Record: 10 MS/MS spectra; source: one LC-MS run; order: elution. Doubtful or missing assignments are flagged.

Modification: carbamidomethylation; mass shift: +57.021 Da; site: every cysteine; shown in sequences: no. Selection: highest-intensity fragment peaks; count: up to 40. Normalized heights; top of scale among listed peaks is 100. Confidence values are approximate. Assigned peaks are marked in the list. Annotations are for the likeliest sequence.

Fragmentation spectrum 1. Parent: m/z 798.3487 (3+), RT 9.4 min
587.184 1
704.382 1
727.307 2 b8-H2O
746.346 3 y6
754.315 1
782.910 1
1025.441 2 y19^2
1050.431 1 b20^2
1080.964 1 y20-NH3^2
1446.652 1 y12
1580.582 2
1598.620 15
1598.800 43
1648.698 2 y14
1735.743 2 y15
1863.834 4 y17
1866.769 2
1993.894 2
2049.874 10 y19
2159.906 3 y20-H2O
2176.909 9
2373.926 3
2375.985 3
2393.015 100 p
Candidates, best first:
- SQQGEGASSDDKDENVHDAEFK: 90%
Theoretical neutral mass: 2392.0051 Da
Bond coverage: 7 of 21
Stretches of unproven order: S1-Q3, G4-E5, G6-A7, S9-D10, D11-V16, H17-E20, F21-K22

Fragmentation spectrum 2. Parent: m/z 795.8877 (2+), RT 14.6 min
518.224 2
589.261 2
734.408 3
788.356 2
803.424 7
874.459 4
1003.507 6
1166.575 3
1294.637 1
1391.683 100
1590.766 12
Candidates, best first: no reliable match

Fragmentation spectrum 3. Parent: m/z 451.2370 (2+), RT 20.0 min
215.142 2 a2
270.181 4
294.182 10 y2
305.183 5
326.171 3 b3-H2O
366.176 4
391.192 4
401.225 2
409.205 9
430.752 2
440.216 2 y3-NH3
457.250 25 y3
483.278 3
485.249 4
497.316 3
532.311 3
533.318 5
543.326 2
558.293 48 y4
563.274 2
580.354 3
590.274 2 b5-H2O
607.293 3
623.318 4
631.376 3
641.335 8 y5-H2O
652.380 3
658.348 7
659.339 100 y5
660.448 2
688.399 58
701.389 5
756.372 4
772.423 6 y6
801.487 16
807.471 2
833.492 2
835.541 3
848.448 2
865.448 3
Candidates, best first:
- EITTYFK: 95%
Theoretical neutral mass: 900.4593 Da
Bond coverage: 5 of 6
Stretches of unproven order: F6-K7
Likely interfering peptide: VIGVNLTGK, charge 2, m/z 450.78; its peaks: b3 = 270.18, y3 = 305.18, y5 = 532.31, y6 = 631.38, y7 = 688.40, y8 = 801.49

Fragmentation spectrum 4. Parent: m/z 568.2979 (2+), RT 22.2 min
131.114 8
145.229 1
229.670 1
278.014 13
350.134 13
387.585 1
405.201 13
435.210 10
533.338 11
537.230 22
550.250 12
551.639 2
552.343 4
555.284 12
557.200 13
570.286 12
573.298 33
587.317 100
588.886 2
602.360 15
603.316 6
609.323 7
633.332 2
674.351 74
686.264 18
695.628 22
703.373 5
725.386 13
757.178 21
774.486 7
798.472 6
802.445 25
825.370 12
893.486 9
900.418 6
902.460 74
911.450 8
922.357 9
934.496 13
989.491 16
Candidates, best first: none found

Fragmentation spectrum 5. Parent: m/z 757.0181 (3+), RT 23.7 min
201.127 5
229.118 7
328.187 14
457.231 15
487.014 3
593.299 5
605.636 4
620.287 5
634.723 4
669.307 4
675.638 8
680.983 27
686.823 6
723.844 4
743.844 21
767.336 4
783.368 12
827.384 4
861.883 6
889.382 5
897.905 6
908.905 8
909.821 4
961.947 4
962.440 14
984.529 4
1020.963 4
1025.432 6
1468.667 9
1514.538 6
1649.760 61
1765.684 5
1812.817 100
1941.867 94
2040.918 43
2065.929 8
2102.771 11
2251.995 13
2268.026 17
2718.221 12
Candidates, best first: none found

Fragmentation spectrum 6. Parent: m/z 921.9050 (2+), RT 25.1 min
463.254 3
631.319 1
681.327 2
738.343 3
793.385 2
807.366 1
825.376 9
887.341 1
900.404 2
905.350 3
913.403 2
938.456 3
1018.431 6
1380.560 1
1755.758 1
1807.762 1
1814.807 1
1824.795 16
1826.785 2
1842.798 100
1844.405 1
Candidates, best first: none found

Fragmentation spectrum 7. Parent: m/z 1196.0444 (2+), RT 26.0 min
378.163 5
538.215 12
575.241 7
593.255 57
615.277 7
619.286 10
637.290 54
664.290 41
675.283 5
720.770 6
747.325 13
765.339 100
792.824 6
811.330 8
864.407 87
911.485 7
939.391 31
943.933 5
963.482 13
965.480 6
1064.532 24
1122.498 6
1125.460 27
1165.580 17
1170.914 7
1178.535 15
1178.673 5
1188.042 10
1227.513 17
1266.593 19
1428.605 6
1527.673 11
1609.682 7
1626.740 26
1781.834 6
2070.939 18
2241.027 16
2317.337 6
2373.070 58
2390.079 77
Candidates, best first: unidentified

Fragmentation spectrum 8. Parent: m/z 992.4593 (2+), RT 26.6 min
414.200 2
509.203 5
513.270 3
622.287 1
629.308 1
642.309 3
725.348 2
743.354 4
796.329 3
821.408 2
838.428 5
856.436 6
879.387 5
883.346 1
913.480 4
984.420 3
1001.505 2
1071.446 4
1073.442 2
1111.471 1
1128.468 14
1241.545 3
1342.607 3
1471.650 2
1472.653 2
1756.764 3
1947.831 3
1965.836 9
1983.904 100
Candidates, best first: unassigned

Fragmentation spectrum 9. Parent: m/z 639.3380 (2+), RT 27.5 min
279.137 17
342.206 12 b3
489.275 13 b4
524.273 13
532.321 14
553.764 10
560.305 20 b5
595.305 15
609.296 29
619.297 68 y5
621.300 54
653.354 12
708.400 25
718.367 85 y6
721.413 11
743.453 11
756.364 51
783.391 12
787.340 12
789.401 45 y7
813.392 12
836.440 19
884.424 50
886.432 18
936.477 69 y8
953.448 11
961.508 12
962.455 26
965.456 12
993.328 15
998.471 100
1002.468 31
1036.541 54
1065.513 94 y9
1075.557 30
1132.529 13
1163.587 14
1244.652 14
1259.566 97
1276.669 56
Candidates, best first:
- LVEFAVGMQQR: 95%
Theoretical neutral mass: 1276.6598 Da
Bond coverage: 5 of 10
Stretches of unproven order: L1-V2, G7-R11

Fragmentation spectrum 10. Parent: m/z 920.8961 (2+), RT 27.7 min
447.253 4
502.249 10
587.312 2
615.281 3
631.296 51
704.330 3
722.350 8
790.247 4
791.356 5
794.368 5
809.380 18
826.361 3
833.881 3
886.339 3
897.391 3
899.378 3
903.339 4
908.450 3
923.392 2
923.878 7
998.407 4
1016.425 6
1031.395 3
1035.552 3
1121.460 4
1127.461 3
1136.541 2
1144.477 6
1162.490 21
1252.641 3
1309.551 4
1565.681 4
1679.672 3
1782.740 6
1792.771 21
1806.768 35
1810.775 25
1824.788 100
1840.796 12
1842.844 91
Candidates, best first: unassigned

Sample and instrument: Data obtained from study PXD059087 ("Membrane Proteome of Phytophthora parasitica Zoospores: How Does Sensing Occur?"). The sample was obtained from Phytophthora nicotianae. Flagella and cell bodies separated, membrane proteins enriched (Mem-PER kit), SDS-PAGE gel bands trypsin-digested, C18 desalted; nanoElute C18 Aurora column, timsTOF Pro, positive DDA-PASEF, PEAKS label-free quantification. Sample details: material: zoospore cell body membrane fraction; time: zoospore stage; medium: V8 liquid medium, then 2% water agar for 7 days, zoospores released in water; extract: membrane-enriched (Mem-PER), SDS-PAGE gel band in-gel tryptic digest. Digestion was done with trypsin. Source instrument: timsTOF Pro.